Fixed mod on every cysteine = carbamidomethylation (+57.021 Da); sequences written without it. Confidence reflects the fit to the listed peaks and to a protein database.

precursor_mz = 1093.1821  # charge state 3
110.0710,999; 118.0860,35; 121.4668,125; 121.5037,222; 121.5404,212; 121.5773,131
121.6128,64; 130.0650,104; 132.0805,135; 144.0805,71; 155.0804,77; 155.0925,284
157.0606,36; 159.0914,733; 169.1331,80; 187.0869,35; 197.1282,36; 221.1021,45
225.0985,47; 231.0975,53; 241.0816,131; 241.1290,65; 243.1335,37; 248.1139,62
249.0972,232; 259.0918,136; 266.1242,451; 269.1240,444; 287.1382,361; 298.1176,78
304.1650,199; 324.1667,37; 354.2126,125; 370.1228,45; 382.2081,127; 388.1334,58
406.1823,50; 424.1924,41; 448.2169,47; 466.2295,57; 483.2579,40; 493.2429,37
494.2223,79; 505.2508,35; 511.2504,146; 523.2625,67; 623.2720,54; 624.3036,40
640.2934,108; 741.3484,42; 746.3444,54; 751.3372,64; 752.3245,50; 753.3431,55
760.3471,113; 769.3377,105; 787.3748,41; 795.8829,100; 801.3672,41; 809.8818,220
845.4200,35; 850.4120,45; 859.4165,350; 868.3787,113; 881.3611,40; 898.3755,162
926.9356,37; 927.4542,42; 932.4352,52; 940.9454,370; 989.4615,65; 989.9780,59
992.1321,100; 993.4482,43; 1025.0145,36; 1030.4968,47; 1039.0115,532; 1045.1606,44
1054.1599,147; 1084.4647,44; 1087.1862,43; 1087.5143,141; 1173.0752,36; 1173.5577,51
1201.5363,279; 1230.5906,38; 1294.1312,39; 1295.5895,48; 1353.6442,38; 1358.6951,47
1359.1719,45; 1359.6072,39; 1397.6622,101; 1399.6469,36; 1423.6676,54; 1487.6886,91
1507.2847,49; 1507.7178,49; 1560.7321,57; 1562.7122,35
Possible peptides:
1. HQGTVTEDKNNASHVVYPVPGNLEEEEWV	almost certain, 99%
Modified residues: none
Molecular formula: C143H213N39O50
Calculated monoisotopic mass: 3276.5323 Da
Mass error: -2.4 ppm
Explained intensity: 65%
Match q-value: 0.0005
Protein: SWI/SNF complex subunit SMARCC2 (SMARCC2, Q8TAQ2)
Species: Homo sapiens
Precursor neutral mass: 3276.524 Da
Termini: one end was not made by the enzyme
Residues whose order the peaks leave open: H1-Q2, G3-T4, K9-A12, S13-H14, P20-N22, L23-E24
Fragment ions: immonium H 110.0710, immonium W 159.0914, b19^2 1039.0115, b2 266.1242, internal-PGN 269.1240, b17^2 940.9454, b16^2 859.4165, y10 1201.5363, b2-NH3 249.0972, b15^2 809.8818, y2 304.1650, internal-PGNLE 511.2504, precursor-H2O^3 13C 1087.5143, internal-EE 259.0918, internal-EE-H2O 241.0816, internal-PGNL 382.2081, b8 868.3787, b14^2 760.3471, internal-PGNLEE 640.2934, y12 1397.6622, b27^2 1487.6886, internal-PV-CO 169.1331, internal-PG 155.0804, b5 523.2625, b18^2 989.4615, b14-H2O^2 751.3372, b2-H2O 248.1139, internal-EEE 388.1334, y13 1560.7321, b7 753.3431, internal-TE 231.0975, b17-NH3^2 932.4352, b4-H2O 406.1823, b12 1295.5895, b19-NH3^2 1030.4968, internal-SH 225.0985, internal-EEE-H2O 370.1228, b16-H2O^2 850.4120, precursor-H2O^3 1087.1862, b15-NH3^2 801.3672, b4 424.1924, b6 624.3036, b24^2 1294.1312, internal-LE 243.1335, internal-SHV 324.1667, internal-PV 197.1282, b22^2 1173.0752, y1 118.0860, b5-H2O 505.2508

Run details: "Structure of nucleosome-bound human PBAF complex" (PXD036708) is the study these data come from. The sample under study is from Homo sapiens. Experimental condition: strain: Expi293F; material: purified recombinant PBAF complex bound to acetylated nucleosome; treatment: DSS cross-linking with ADP-BeF3. Protease for the digest: trypsin. Tandem mass spectra were obtained on Q Exactive by means of HCD fragmentation.